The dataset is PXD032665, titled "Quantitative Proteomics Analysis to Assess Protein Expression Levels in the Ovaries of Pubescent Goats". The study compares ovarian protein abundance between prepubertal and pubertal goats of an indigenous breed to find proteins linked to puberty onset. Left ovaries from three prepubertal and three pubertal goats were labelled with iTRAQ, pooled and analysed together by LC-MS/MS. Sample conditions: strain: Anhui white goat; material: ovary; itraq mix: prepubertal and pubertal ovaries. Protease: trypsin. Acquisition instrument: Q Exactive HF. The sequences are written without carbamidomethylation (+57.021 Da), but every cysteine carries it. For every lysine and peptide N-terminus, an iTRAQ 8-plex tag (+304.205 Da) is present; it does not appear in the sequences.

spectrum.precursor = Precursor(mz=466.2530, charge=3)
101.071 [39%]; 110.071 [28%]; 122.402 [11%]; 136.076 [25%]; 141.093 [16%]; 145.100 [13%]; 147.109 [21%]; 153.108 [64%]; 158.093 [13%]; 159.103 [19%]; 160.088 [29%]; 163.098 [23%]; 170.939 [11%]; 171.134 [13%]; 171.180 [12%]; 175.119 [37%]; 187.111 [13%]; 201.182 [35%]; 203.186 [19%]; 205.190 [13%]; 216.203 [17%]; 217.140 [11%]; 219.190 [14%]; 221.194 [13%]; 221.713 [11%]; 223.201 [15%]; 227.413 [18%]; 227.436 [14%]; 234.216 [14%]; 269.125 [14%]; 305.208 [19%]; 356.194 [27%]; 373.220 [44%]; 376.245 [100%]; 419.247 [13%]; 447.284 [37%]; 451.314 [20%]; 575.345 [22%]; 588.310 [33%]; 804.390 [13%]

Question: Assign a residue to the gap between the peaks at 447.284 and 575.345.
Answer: Peak-to-peak difference 128.061; matches glutamine (Q), residue mass 128.059.

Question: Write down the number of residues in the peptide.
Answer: Residue count: 10.

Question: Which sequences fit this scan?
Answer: AAQSFSQPTR, 98%

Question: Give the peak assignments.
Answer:
101.07  imm Q
158.09  y1-17
175.12  y1
187.11  y3^2
356.19  y3-17
373.22  y3
376.25  b1
447.28  b2
575.35  b3
588.31  y5
804.39  y7-18

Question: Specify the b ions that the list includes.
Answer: b1, b2 and b3.

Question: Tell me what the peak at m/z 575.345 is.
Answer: The peak at m/z 575.345 comes from b3, that is, the first 3 residues (AAQ), charge 1+.

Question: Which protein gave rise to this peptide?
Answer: Thrombospondin type 1 domain containing 4 (THSD4, A0A8C2R960), residues 275 to 284.